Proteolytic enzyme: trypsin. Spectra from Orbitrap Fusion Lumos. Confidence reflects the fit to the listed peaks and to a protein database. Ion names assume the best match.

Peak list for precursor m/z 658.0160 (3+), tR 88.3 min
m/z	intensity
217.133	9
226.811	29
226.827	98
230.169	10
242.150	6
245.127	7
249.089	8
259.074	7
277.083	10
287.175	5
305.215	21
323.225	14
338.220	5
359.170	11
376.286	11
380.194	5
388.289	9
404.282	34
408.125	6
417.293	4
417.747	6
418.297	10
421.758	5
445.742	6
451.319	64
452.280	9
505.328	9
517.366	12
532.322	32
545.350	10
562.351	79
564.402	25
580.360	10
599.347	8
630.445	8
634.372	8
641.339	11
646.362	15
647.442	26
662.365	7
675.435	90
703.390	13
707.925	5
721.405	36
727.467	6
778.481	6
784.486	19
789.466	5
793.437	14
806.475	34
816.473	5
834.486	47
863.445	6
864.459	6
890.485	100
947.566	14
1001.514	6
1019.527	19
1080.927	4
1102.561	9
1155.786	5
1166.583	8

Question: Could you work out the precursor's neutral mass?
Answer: By the relation M = (m/z − 1.00728) × 3, M is 1971.026 Da.

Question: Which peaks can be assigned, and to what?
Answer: 532.322 y4; 646.362 y5 +N; 793.437 y6 +F; 890.485 y7 +P; 445.742 y7^2; 1019.527 y8 +E; 404.282 b1 +[TMTpro]-V; 505.328 b2 +T; 562.351 b3 +G; 675.435 b4 +I; 806.475 b5 +M; 1001.514 y8-H2O; 1102.561 y9-CH4SO; 376.286 a1; 647.442 a4; 778.481 a5; 217.133 internal PF-CO; 245.127 internal PF; 249.089 internal M[Oxidation]E-CO; 259.074 internal M[Oxidation]E-H2O; 277.083 internal M[Oxidation]E; 359.170 internal PFN; 408.125 internal MM[Oxidation]E; 305.215 intact tag

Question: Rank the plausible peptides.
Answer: [TMTpro]-VTGIMM[Oxidation]EPFNPFLR
ID confidence: confident, 98%

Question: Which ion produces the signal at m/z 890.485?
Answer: Ion: y7. m/z: 890.485. Corresponds to the last 7 residues (PFNPFLR), charge 1+.

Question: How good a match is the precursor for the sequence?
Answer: Referenced to the computed m/z of 658.0167, the error is -1.1 ppm.

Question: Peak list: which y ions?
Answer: y4, y5, y6, y7 and y8.

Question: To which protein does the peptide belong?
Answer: Fimbrial assembly membrane protein (pilM, Q6MPJ0), residues 303 to 316.